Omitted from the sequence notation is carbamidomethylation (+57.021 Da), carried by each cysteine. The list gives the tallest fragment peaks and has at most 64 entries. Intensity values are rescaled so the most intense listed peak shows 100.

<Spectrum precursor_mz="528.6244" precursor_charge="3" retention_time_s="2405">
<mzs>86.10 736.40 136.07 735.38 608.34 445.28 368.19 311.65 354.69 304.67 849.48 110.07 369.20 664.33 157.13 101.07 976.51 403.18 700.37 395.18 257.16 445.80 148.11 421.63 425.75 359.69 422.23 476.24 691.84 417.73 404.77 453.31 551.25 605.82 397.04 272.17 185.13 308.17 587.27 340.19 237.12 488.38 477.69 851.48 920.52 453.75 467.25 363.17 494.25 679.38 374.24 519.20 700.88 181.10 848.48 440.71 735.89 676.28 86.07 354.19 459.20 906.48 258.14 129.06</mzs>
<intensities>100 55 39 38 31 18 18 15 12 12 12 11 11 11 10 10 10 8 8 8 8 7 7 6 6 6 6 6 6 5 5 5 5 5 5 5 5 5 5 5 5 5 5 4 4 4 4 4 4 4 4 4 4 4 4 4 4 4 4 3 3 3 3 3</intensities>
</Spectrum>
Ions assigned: imm(L/I) (86.10), imm(H) (110.07), imm(Y) (136.07), a2 (157.13), b2 (185.13), y2-NH3 (258.14), y5^2 (304.67), int(AVH) (308.17), b7^2 (368.19), y3 (374.24), y4 (445.28), y13^3 (467.25), b12^2 (605.82), y5 (608.34), y6 (679.38), y13^2 (700.37), b7 (735.38), y14^2 (735.89), y7 (736.40), b8 (848.48), y8 (849.48), y9 (920.52), b10 (976.51)
Candidate: IAVHNEALGAYAVQK, near certain, 99%
Modified residues: none
Elemental formula: C71H114N20O21
Matched intensity: 63%
Bonds covered: 9 of 14
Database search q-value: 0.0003
Observed mass: 1582.851 Da

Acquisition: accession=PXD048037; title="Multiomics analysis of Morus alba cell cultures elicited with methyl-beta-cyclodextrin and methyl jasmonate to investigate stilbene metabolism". organism=Morus alba. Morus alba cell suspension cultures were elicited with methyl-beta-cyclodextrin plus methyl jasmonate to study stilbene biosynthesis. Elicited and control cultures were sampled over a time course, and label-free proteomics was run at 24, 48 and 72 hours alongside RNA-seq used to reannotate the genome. Sample conditions: material: suspension culture cells; extract: total protein, phenol extraction, tryptic digest; time: 24 h. The peptides come from proteins digested with trypsin. Data were collected with CID fragmentation on 6550 iFunnel Q-TOF LC/MS.